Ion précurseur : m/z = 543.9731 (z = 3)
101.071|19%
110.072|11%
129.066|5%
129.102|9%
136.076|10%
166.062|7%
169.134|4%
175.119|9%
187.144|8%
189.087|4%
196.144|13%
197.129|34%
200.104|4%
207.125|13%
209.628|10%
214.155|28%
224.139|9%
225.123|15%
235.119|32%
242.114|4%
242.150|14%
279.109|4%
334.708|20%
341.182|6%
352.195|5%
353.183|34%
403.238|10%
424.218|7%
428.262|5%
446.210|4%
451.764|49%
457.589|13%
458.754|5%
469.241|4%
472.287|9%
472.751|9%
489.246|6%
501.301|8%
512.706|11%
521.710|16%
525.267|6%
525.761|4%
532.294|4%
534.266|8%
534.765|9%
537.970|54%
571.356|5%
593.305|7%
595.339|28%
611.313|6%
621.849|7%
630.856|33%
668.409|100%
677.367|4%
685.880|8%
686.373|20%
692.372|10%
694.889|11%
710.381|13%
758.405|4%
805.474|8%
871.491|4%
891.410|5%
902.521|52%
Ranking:
- QLQATSVPHPVSRPL: 99%
PTMs: none | Molecular formula: C72H120N22O21 | Precursor error: -1.5 ppm | Explained intensity: 78% | Bond coverage: 9 of 14 | Protein match: Aurora kinase A (AURKA, O14965) | Residues: 78-92 | Protein's organism: Homo sapiens | Observed mass: 1628.897 Da | Order not fixed by the main ion series: Q1-L2, T5-S6, S12-L15
Fragment matches: 668.409 y6 | 537.970 p-H2O+++ | 902.521 y8 | 451.764 y8++ | 353.183 b3-NH3 | 197.129 int(VP) | 630.856 y12++ | 235.119 int(PH) | 214.155 a2 | 595.339 y11++ | 686.373 y13-NH3++ | 334.708 y6++ | 101.071 a1 | 225.123 b2-NH3 | 242.150 b2 | 710.381 b7-H2O | 207.125 int(PH-CO) | 110.072 imm(H) | 694.889 y13++ | 403.238 y7++ | 692.372 b13-H2O++ | 224.139 b2-H2O | 472.287 y4 | 472.751 b9-H2O++ | 805.474 y7 | 685.880 y13-H2O++ | 501.301 y9++ | 621.849 y12-H2O++ | 424.218 b4-NH3 | 611.313 b6-H2O | 525.267 b5-NH3 | 352.195 b3-H2O | 571.356 y5 | 200.104 int(QA) | 169.134 int(VP-CO) | 189.087 int(TS)

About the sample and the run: Origin (species): Homo sapiens. Recorded for this sample: material: cultured breast cancer cells. Acquired with HCD fragmentation.